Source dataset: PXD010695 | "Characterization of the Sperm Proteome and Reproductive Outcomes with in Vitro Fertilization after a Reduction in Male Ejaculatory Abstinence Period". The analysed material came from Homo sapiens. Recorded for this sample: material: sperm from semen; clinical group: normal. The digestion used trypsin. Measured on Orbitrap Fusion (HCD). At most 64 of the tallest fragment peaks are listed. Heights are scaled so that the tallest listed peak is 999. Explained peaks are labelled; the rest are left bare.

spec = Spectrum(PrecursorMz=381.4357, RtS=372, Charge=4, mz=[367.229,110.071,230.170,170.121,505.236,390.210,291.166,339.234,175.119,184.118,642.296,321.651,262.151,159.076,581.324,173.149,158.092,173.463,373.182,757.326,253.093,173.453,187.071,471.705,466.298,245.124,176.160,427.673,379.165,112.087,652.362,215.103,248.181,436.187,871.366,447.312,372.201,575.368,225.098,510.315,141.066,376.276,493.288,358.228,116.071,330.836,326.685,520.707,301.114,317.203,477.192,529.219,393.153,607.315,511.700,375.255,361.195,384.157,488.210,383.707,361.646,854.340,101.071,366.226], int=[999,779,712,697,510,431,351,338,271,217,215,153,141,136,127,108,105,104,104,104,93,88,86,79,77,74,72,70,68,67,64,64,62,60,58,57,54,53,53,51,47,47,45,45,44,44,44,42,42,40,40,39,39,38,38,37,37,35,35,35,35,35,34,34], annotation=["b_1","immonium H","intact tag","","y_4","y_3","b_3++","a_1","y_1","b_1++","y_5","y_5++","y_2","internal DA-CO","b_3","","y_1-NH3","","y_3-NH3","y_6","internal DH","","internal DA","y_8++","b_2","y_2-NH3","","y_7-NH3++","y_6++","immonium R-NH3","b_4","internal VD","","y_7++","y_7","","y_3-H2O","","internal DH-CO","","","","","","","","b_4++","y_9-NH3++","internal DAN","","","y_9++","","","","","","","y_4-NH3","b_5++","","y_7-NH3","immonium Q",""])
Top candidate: [TMT6plex]-HVDANDHDQSR [firm, 99%]
Modified residues: a TMT 6/10/11-plex tag on the N-terminus
Elemental formula: C58[13C]4H96N21[15N]O23
Calculated mass: 1521.7123 Da
Bonds covered: 10 of 10
Protein match: Semenogelin-1 (SEMG1, P04279)
Protein's organism: Homo sapiens
Termini: one end was not made by the enzyme
Order not shown by the fragments: none